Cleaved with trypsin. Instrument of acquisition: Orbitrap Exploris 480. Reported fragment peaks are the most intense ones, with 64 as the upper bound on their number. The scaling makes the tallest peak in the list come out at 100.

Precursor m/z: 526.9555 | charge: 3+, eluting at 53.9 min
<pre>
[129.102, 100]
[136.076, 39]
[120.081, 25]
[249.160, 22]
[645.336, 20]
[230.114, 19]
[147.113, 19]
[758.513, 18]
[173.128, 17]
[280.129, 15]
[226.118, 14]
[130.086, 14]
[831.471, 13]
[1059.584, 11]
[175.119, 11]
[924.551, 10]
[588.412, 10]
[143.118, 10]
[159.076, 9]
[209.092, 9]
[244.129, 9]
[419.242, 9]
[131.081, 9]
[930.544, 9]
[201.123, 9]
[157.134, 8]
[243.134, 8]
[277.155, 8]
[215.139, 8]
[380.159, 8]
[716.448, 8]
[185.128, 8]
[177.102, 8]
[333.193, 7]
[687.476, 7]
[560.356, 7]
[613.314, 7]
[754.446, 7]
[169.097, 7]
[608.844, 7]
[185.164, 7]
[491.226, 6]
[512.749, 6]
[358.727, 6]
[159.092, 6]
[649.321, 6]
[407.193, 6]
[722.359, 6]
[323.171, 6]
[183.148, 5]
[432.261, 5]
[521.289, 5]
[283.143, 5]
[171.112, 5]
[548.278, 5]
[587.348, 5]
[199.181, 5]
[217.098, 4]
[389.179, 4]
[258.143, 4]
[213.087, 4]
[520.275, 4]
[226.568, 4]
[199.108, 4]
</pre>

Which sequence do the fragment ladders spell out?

The precursor at m/z 526.9555, charge 3+, has a neutral mass of 1577.845 Da.

y ladder from the C-terminus, baseline water + proton = 19.018:
y1 147.113: +128.095 = K
y2 333.193: +186.080 = W
y3 432.261: +99.068 = V
y4 560.356: +128.095 = K
y(n) 716.448: +156.092 = maybe R, or G + V; order not shown
y(n) 831.471: +115.023 = D
y(n) 930.544: +99.073 = V
y(n) 1059.584: +129.040 = E
Final y -> MH+: 519.27 = a gap, left open

b series, reading in from the N-terminus, initial value a proton (1.007):
b2 244.129: +243.122 = maybe D + K, or R + S; order not shown
b3 407.193: +163.064 = Y
b4 520.275: +113.082 = L/I
b5 649.321: +129.046 = E

Partial sequence: <gap 243.122>YLEVD<gap 156.092>KVWK. L is written for L/I.

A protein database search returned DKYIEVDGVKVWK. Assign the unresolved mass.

DK weighs 243.122, for the gap of 243.122.
GV weighs 156.090, for the gap of 156.092.
Whole peptide: calculated 1577.845 Da, measured 1577.845.

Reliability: very high, 99%
Fragment annotation: 147.11 [y1], 333.19 [y2], 432.26 [y3], 560.36 [y4], 716.45 [y6], 358.73 [y6++], 831.47 [y7], 930.54 [y8], 1059.58 [y9], 244.13 [b2], 407.19 [b3], 520.28 [b4], 649.32 [b5], 129.10 [y1-H2O], 130.09 [y1-NH3], 226.12 [b2-H2O], 389.18 [b3-H2O], 136.08 [imm Y], 159.09 [imm W]